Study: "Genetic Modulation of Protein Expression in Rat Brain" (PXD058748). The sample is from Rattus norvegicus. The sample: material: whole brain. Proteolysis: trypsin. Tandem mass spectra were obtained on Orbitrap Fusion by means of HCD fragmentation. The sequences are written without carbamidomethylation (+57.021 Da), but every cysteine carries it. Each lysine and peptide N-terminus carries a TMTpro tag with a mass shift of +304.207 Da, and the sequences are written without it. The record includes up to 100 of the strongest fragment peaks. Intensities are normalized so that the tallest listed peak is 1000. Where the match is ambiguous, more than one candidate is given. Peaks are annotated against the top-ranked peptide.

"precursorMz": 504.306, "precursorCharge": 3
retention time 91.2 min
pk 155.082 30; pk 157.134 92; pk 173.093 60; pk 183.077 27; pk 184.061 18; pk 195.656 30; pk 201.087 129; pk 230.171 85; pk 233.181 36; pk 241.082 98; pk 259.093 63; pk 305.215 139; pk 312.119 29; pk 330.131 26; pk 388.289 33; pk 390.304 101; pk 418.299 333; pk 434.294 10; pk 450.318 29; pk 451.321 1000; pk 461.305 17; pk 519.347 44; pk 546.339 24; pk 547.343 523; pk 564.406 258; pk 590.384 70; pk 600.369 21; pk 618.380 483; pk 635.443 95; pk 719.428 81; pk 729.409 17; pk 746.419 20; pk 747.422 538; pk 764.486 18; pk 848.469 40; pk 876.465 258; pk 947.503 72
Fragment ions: y1+ +K 451.321, y2+ +I 564.406, y3+ +A 635.443, y4+ +E 764.486, b1+ +I 418.299, b2+ +E 547.343, b3+ +A 618.380, b4+ +E 747.422, b5+ +E 876.465, b6+ +A 947.503, y1-NH3+ 434.294, b3-H2O+ 600.369, b4-H2O+ 729.409, a1+ 390.304, a2+ 519.347, a3+ 590.384, a4+ 719.428, a5+ 848.469, EA-CO internal 173.093, EA-H2O internal 183.077, EA internal 201.087, EE-H2O internal 241.082, EE internal 259.093, EAE-H2O internal 312.119, EAE internal 330.131, intact tag 305.215
Likeliest peptide: IEAEEAIK (prob. 99%)
Modifications: only the fixed ones
Molecular formula: C55[13C]14H117N11[15N]4O21
Explained intensity: 92%
Bond coverage: 7 of 7
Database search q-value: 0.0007
Precursor neutral mass: 1509.896 Da
Stretches of unproven order: none